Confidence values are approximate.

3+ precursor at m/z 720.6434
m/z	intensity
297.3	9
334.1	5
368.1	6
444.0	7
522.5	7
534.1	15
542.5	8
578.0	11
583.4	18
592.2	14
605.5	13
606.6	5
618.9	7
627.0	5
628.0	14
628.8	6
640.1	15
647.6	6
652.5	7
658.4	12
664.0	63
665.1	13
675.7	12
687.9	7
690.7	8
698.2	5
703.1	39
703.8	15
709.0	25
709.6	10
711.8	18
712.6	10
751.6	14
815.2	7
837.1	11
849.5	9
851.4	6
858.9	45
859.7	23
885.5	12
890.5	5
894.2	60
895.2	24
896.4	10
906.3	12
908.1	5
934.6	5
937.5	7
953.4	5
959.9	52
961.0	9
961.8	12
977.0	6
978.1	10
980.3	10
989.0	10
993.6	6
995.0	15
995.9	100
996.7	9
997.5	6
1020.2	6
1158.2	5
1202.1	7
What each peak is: y4 = 534.1, b12-H2O(2+) = 583.4, b12(2+) = 592.2, b13-H2O(2+) = 618.9, b13(2+) = 628.0, y18(3+) = 664.0, y13(2+) = 751.6, y14(2+) = 815.2, y15(2+) = 858.9, y16-H2O(2+) = 885.5, y16(2+) = 894.2, y7 = 906.3, y17(2+) = 959.9, y18(2+) = 995.9
Top hit: GLAMASQGDHQSANEEEEEK (confidence 99%)
Calculated monoisotopic mass: 2158.9073 Da | Mass error: +0.5 ppm | Matched intensity: 46% | Backbone bonds with an ion: 9 of 19 | From protein: Histidine kinase/HSP90-like ATPase domain-containing protein (KP509_31G021500, A0A8T2QW36) | Species: Ceratopteris richardii | Neutral mass: 2158.908 Da | Cleavage: one end was not made by the enzyme | Stretches of unproven order: G1-L2, G8-S12, N14-E16, E17-K20

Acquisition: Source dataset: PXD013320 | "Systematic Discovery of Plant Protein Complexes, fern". Sampled organism(s): Ceratopteris richardii. Experimental condition: run type: fraction series; material: frond extract; extract: native extract, size exclusion chromatography. Protein digestion was performed with trypsin. For these measurements the instrument was Orbitrap Fusion. The fragment scans are low resolution (about ±0.5 m/z).